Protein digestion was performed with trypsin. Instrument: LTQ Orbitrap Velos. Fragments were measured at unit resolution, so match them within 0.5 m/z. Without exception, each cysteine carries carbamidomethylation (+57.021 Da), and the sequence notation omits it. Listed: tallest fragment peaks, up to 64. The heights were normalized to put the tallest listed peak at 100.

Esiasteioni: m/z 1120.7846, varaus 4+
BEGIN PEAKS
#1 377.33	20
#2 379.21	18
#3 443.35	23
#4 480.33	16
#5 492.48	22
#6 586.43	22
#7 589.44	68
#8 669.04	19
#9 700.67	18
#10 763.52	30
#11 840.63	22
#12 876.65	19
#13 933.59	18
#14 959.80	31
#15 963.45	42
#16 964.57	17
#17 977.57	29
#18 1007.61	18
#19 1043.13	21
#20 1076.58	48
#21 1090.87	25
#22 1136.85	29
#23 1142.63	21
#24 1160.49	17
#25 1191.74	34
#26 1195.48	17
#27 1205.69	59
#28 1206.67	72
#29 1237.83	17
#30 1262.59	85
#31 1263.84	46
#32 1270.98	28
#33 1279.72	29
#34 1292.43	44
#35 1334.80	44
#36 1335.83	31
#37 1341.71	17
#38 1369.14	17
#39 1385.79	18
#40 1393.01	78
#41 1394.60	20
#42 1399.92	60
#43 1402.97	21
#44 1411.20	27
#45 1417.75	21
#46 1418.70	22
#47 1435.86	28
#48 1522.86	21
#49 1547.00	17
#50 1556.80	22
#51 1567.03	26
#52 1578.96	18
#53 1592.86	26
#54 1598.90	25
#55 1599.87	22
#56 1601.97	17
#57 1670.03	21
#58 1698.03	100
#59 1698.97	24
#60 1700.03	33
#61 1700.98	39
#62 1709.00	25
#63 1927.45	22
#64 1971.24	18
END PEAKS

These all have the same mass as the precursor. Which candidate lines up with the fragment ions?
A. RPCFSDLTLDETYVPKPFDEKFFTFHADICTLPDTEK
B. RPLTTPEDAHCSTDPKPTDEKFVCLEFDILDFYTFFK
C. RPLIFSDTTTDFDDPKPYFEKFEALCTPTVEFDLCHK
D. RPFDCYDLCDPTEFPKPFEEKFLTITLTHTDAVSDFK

The answer is A. Per candidate, the matched b and y ions number 22 for A, 5 for B, 4 for C and 2 for D.

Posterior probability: 99%
Peak labels: y3+ = 377.33; y4+ = 492.48; y5+ = 589.44; y12++ = 700.67; b6+ = 763.52; b7+ = 876.65; y8+ = 963.45; y8+ iso1 = 964.57; b8+ = 977.57; y9+ = 1076.58; y10+ = 1191.74; b10+ = 1205.69; y11+ = 1262.59; y21++ = 1279.72; b11+ = 1334.80; b11+ iso1 = 1335.83; b34+++ = 1369.14; y12+ = 1399.92; b12-NH3+ = 1418.70; b12+ = 1435.86; y13+ = 1547.00; b13+ = 1598.90; b13+ iso1 = 1599.87; b14+ = 1698.03; b14+ iso1 = 1698.97